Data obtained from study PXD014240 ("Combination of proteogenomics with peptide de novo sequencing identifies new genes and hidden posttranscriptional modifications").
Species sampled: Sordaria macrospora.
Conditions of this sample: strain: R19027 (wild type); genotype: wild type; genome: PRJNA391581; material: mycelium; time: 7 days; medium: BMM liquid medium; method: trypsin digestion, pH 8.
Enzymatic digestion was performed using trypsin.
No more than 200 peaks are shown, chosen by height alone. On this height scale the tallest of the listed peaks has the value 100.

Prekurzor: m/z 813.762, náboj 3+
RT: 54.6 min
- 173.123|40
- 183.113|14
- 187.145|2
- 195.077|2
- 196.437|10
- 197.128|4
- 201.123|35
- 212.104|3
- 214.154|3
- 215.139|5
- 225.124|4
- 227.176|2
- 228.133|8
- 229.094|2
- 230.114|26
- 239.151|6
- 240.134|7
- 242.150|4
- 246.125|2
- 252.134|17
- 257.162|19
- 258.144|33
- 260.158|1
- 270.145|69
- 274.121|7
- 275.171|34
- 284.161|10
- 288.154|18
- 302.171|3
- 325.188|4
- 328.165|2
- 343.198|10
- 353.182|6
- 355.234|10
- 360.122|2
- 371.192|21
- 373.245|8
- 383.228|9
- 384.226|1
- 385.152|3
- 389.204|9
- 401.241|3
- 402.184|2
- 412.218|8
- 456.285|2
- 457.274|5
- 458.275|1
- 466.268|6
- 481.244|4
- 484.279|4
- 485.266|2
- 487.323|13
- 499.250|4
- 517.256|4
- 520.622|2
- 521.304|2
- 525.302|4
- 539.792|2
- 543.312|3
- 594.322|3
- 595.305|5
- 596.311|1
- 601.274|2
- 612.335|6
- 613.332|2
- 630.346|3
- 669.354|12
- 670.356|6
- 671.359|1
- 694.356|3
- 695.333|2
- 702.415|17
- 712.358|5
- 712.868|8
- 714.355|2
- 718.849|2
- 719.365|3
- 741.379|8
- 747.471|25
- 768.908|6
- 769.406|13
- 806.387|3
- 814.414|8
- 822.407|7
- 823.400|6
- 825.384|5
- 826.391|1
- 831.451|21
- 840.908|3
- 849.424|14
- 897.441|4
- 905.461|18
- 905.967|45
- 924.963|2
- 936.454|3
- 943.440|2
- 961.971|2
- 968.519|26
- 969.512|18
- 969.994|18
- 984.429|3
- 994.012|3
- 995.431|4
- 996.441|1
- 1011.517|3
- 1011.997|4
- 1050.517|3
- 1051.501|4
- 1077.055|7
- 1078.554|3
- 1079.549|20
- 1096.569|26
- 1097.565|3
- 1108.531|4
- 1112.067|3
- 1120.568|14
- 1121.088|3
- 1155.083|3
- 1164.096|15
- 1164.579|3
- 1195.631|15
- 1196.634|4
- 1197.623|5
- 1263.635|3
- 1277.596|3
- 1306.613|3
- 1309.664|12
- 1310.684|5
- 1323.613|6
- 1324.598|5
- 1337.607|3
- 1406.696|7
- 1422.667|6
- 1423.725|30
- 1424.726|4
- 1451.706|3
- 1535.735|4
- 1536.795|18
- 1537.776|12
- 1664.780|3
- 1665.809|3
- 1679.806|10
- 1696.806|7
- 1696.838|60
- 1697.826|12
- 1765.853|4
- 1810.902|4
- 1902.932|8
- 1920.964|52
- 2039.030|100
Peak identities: 183.113 [b2-H2O]; 187.145 [internal LT-CO]; 197.128 [internal LT-H2O]; 201.123 [b2]; 212.104 [internal TQ-H2O]; 214.154 [internal QL-CO]; 215.139 [internal LT]; 228.133 [internal LN]; 229.094 [internal NN]; 230.114 [internal TQ]; 242.150 [internal QL]; 246.125 [internal LC(cam)-CO]; 257.162 [y2-H2O]; 258.144 [y2-NH3]; 260.158 [a3]; 270.145 [b3-H2O]; 274.121 [internal LC(cam)]; 275.171 [y2]; 284.161 [internal SLT-H2O]; 288.154 [b3]; 302.171 [internal SLT]; 343.198 [y6-NH3²⁺]; 373.245 [a4]; 383.228 [b4-H2O]; 389.204 [internal SSLT]; 401.241 [b4]; 484.279 [b5-H2O]; 487.323 [y4]; 539.792 [y9-H2O²⁺]; 612.335 [b6-H2O]; 630.346 [b6]; 702.415 [y6]; 712.358 [y12²⁺]; 768.908 [y13²⁺]; 831.451 [y7]; 905.461 [y15²⁺]; 968.519 [y8]; 1011.517 [y17-NH3²⁺]; 1078.554 [y9-H2O]; 1079.549 [y9-NH3]; 1096.569 [y9]; 1097.565 [y9+i]; 1155.083 [y20-NH3²⁺]; 1195.631 [y10]; 1196.634 [y10+i]; 1309.664 [y11]; 1406.696 [y12-NH3]; 1423.725 [y12]; 1424.726 [y12+i]; 1536.795 [y13]; 1679.806 [y14-NH3]; 1696.838 [y14]; 1920.964 [y16-NH3]; 2039.030 [y17]
Likeliest peptide: ISSLTQLC(cam)LNNVQHESQLVQK
Posterior probability: 0.99
Formula: C103H175N31O35S; Calculated mass: 2438.2588 Da; Intensity explained: 58%; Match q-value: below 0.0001; Organism: Sordaria macrospora; Observed mass: 2438.264 Da; Order not shown by the fragments: I1-S2, T5-Q6, S16-Q17, L18-V19, Q20-K21